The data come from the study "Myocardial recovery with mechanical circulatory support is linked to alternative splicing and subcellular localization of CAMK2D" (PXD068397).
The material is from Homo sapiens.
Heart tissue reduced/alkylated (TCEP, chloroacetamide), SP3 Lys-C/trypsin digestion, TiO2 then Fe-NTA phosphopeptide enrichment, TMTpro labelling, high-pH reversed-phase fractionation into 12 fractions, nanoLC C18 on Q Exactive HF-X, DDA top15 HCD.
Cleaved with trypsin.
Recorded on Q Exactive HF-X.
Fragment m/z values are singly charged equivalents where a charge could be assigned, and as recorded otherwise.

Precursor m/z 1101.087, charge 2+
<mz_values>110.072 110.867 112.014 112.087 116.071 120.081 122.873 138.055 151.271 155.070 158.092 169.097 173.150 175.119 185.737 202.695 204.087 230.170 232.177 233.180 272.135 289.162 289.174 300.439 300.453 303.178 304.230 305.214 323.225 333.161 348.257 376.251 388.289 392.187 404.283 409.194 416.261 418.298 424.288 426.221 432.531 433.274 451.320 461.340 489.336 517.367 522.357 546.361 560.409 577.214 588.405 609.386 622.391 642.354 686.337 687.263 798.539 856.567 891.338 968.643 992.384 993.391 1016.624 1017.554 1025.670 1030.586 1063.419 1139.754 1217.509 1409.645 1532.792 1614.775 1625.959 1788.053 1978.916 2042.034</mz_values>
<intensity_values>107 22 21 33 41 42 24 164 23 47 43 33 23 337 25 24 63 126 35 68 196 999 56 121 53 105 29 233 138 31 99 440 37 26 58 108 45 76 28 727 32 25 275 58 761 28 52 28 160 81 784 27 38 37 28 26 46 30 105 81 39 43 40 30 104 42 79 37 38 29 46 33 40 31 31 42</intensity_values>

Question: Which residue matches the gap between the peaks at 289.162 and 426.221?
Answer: Between the peaks lies a gap of 137.059, matching histidine (H), for which the residue mass is 137.059.

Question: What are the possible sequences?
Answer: [TMTpro]-ALVPLGIGIATGEQC[Trioxidation]HNR, probability 0.90

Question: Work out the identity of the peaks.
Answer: 110.072 (imm(H)) | 112.087 (imm(R-NH3)) | 158.092 (y(1)-NH3+) | 175.119 (y(1)+) | 272.135 (y(2)-NH3+) | 289.162 (y(2)+) | 305.214 (cleaved tag) | 348.257 (a(1)+) | 376.251 (b(1)+) | 409.194 (y(3)-NH3+) | 426.221 (y(3)+) | 461.340 (a(2)+) | 489.336 (b(2)+) | 560.409 (a(3)+) | 577.214 (y(4)+) | 588.405 (b(3)+) | 798.539 (b(5)+) | 891.338 (y(7)+) | 968.643 (b(7)+) | 992.384 (y(8)+) | 993.391 (y(8)+ iso1) | 1025.670 (b(8)+) | 1063.419 (y(9)+)

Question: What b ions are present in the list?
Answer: b1, b2, b3, b5, b7 and b8.

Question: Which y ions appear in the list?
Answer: y1, y2, y3, y4, y7, y8 and y9.